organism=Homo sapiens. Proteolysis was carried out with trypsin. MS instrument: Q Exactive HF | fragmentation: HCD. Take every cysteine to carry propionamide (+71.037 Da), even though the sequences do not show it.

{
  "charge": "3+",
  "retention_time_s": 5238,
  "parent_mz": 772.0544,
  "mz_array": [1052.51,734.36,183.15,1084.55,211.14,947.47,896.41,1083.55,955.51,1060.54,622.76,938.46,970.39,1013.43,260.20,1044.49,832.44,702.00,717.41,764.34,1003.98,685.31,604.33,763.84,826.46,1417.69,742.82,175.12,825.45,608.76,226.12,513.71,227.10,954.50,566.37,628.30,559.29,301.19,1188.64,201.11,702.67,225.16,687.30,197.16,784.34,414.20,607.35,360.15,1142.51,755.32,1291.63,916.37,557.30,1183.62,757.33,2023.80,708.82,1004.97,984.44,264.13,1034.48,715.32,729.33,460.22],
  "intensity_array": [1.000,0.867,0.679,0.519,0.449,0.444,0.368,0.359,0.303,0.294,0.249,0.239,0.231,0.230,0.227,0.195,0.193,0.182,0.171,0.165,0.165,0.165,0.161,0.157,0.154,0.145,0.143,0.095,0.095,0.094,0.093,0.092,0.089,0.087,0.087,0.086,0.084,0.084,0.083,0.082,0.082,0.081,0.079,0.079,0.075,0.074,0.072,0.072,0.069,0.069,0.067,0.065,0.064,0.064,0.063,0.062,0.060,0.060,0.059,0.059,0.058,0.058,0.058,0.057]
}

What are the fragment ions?
260.20 [y_2+ +IK]; 604.33 [y_5+ +SQE]; 717.41 [y_6+ +L]; 832.44 [y_7+ +D]; 947.47 [y_8+ +D]; 1060.54 [y_9+ +I]; 1188.64 [y_10+ +K]; 938.46 [y_16++]; 1003.98 [y_17++ +M]; 1052.51 [y_18++ +P]; 702.00 [y_18+++]; 734.36 [y_19+++ +P]; 211.14 [b_2+ +LP]; 784.34 [b_7+]; 183.15 [a_2+]; 687.30 [internal PMSEEL]

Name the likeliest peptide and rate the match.
LPPMSEELNDKIDDLSQEIK (99%)